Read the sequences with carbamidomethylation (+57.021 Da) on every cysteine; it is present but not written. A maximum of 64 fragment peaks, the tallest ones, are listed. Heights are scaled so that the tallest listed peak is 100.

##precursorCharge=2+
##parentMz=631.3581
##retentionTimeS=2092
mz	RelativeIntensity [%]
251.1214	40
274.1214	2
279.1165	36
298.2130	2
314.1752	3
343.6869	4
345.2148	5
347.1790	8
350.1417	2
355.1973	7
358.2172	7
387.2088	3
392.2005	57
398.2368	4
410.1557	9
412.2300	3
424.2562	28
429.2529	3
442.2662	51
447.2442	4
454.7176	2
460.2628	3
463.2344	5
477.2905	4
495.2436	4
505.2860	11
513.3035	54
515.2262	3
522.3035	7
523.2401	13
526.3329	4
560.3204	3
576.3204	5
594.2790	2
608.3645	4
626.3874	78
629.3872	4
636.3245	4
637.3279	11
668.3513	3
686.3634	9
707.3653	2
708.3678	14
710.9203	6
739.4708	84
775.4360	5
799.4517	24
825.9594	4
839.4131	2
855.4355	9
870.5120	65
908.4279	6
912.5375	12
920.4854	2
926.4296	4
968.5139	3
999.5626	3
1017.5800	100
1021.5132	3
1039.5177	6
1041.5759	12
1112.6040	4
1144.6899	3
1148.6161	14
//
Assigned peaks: 251.1214 [internal-MF-CO]; 279.1165 [internal-MF]; 298.2130 [internal-ILA]; 345.2148 [y3]; 358.2172 [internal-MIL]; 392.2005 [b3]; 410.1557 [internal-MFM]; 424.2562 [y4-H2O]; 429.2529 [internal-MILA]; 442.2662 [y4]; 495.2436 [a4]; 505.2860 [internal-FMIL]; 513.3035 [y5]; 523.2401 [b4]; 626.3874 [y6]; 636.3245 [b5]; 739.4708 [y7]; 870.5120 [y8]; 999.5626 [y9-H2O]; 1017.5800 [y9]; 1148.6161 [y10]
Best hit: LMFMILAPTPK 0.99
PTMs: none
Formula: C60H100N12O13S2
Backbone bonds with an ion: 8 of 10
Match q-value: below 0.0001
Species: Myxococcus xanthus
Neutral mass: 1260.702 Da
Order not fixed by the main ion series: T9-K11
Probably mixed in: VYDHPNLSLFADYLAR, charge 3, m/z 631.99; its peaks: 515.2262 [b4]; 522.3035 [y4]; 637.3279 [y5]; 708.3678 [y6]; 855.4355 [y7]; 968.5139 [y8]; 1039.5177 [b9]

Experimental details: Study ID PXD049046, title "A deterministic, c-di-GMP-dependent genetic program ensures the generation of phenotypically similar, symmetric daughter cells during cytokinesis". This sample is of Myxococcus xanthus origin. Experimental condition: material: cells; treatment: biotin 100 µM and cephalexin 35 µg/ml; time: 4 h; medium: 1% CTT liquid medium; extract: streptavidin enrichment of biotinylated proteins, on-bead tryptic digest. Protease: trypsin. Fragmentation by HCD; spectra measured on Orbitrap Exploris 480.